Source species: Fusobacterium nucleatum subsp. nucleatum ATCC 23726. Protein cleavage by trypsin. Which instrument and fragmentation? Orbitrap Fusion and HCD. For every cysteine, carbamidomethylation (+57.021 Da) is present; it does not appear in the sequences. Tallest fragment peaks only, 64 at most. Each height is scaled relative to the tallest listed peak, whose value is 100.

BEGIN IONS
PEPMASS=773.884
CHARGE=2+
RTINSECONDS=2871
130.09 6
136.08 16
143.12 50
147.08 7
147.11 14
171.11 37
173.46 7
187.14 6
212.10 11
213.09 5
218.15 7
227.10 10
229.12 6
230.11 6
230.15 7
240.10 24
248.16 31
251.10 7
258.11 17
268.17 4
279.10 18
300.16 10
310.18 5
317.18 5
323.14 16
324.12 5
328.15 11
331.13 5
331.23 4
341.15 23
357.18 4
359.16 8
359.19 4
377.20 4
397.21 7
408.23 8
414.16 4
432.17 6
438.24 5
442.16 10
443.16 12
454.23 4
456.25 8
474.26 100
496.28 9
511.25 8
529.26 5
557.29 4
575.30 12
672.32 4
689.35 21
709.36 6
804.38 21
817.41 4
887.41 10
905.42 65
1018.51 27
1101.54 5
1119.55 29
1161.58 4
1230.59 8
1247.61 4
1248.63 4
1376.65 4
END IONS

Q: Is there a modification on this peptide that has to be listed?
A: Nope.

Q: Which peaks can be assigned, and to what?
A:
130.09: y1-17
143.12: a2
147.11: y1
171.11: b2
212.10: int QT-18
227.10: int PE
229.12: int VE
230.11: int QT
230.15: y2-18
240.10: int EQ-18
248.16: y2
258.11: int EQ
300.16: b3
328.15: int TPE
331.13: int TDN
341.15: int EQT-18
357.18: int VEQ
359.16: int EQT
359.19: y3-18
377.20: y3
432.17: int TDNT
456.25: y4-18
474.26: y4
511.25: b5-18
529.26: b5
557.29: y5-18
575.30: y5
672.32: y6-17
689.35: y6
804.38: y7
887.41: y8-18
905.42: y8
1018.51: y9
1101.54: y10-18
1119.55: y10
1230.59: y11-17
1247.61: y11
1376.65: y12

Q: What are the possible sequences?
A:
- AVEQTITDNTPETK | 0.99

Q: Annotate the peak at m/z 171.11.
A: m/z 171.11 corresponds to b2, i.e. the first 2 residues (AV), charge 1+.

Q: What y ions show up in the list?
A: y1, y2, y3, y4, y5, y6, y7, y8, y9, y10, y11 and y12.

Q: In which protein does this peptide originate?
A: L,D-transpeptidase catalytic domain protein (HMPREF0397_0575, D5RBJ0), residues 361 to 374.